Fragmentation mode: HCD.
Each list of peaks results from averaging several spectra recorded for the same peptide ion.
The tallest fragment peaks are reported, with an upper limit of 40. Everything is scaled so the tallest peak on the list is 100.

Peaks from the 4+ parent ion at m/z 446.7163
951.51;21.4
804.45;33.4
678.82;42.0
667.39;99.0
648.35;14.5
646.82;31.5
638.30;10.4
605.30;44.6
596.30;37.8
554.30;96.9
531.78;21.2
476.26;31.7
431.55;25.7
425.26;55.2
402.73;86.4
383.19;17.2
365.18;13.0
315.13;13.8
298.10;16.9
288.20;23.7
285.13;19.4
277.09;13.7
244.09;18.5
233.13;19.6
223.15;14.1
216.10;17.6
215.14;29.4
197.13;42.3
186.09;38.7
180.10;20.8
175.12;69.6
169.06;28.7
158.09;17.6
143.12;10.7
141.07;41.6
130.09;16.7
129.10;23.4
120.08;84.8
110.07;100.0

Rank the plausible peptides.
ANELM[+15.9949]EEFHIEHLR (confidence 99%)

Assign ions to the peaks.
{"imm(H)": 110.07, "imm(F)": 120.08, "a2": 158.09, "b2-NH3": 169.06, "y1": 175.12, "b2": 186.09, "int. NE-CO": 216.10, "int. NE": 244.09, "int. M[+15.9949]E": 277.09, "int. FH": 285.13, "y2": 288.20, "b3-NH3": 298.10, "b3": 315.13, "y6 2+": 402.73, "y3": 425.26, "y7 2+": 476.26, "y8-H2O 2+": 531.78, "y4": 554.30, "y9-H2O 2+": 596.30, "y9 2+": 605.30, "y10-CH4SO 2+": 646.82, "y5": 667.39, "y10 2+": 678.82, "y6": 804.45, "y7": 951.51}

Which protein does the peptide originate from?
Lipopolysaccharide export system ATP-binding protein LptB (lptB, P0A9V1), residues 118 to 131.

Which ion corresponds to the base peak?
The ion imm(H) gives the peak at m/z 110.07; it corresponds to the immonium ion of histidine.

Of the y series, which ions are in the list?
y1, y2, y3, y4, y5, y6, y7, y9 and y10.